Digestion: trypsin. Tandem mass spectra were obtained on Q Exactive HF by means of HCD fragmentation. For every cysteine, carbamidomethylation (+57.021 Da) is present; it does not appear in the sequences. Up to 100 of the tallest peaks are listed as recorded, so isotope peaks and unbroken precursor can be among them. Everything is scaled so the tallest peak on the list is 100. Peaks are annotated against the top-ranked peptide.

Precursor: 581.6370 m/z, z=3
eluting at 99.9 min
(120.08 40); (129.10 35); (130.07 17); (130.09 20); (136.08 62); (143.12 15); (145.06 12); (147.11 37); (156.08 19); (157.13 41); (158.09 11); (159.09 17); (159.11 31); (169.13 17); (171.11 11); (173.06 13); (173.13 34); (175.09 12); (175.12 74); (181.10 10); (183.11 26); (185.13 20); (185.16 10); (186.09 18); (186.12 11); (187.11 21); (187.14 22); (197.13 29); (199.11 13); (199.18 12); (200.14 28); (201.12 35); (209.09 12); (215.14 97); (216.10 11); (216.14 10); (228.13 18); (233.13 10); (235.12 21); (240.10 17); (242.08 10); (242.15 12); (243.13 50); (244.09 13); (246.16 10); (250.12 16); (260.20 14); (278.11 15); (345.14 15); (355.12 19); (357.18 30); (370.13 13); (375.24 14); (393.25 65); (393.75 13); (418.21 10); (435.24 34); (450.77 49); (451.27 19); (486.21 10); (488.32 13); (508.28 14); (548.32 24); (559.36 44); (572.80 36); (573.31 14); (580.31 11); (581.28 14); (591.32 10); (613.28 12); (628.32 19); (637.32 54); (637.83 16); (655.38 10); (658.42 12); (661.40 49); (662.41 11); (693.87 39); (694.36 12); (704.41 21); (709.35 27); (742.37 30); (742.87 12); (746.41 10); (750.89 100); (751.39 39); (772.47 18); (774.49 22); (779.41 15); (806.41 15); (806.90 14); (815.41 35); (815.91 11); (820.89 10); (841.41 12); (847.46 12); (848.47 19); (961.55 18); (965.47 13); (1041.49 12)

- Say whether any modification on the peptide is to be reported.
  No, none.

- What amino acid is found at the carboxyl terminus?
  Arginine, R.

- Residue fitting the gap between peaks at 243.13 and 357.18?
  Delta = 114.05; match: asparagine (N) (residue mass 114.04).

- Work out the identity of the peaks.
  158.09 y1-17, 175.12 y1, 215.14 a2, 216.14 a2 isotope, 243.13 b2, 357.18 b3, 393.25 y6^2+, 393.75 y6^2+ isotope, 450.77 y7^2+, 451.27 y7^2+ isotope, 508.28 y8^2+, 572.80 y9^2+, 573.31 y9^2+ isotope, 628.32 y10-18^2+, 637.32 y10^2+, 637.83 y10^2+ isotope, 693.87 y11^2+, 742.37 y12-17^2+, 742.87 y12-17^2+ isotope, 750.89 y12^2+, 751.39 y12^2+ isotope, 806.41 y13-18^2+, 806.90 y13-18^2+ isotope, 815.41 y13^2+, 815.91 y13^2+ isotope

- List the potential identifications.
  LENLEEDDLEVIRR, probability 0.99

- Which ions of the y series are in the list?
  y1, y6, y7, y8, y9, y10, y11, y12 and y13.

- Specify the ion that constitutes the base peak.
  m/z 750.89 = y12^2+; the last 12 residues (NLEEDDLEVIRR), charge 2+.

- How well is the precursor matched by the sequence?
  The computed m/z is 581.6355; the error is therefore +2.6 ppm.

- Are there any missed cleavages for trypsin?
  Missed cleavages: 1; C-terminal to R13.